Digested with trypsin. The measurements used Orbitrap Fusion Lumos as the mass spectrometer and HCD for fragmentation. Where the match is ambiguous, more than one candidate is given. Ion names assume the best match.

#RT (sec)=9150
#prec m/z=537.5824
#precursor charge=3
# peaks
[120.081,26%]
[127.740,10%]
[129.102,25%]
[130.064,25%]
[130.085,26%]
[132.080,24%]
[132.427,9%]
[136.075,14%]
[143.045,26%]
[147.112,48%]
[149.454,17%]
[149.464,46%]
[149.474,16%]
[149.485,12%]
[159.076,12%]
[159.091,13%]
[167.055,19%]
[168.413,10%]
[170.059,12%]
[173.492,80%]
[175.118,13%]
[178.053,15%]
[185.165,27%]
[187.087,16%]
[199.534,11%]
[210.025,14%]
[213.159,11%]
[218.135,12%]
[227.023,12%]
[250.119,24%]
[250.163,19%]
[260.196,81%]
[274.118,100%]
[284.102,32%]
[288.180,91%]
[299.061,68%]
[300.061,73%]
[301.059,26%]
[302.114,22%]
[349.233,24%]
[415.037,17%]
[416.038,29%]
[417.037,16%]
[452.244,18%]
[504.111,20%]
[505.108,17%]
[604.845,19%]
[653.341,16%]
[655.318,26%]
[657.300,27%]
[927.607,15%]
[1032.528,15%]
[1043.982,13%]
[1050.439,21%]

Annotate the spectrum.
m/z 147.112: y1
m/z 260.196: y2
m/z 653.341: y5
m/z 452.244: y7^2
m/z 1032.528: y8
m/z 655.318: y10^2
m/z 302.114: b2
m/z 129.102: y1-18
m/z 130.085: y1-17
m/z 284.102: b2-18
m/z 274.118: a2
m/z 120.081: Imm-F
m/z 136.075: Imm-Y
m/z 159.091: Imm-W

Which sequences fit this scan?
DWNYEHLFMDIK
ID confidence: secure, 99%

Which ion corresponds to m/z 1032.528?
The ion observed at m/z 1032.528 is y8. It represents the last 8 residues (EHLFMDIK), charge 1+.

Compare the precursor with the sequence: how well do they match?
The error is +1.2 ppm, given a calculated m/z of 537.5818.

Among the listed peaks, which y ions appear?
y1, y2, y5, y7, y8 and y10.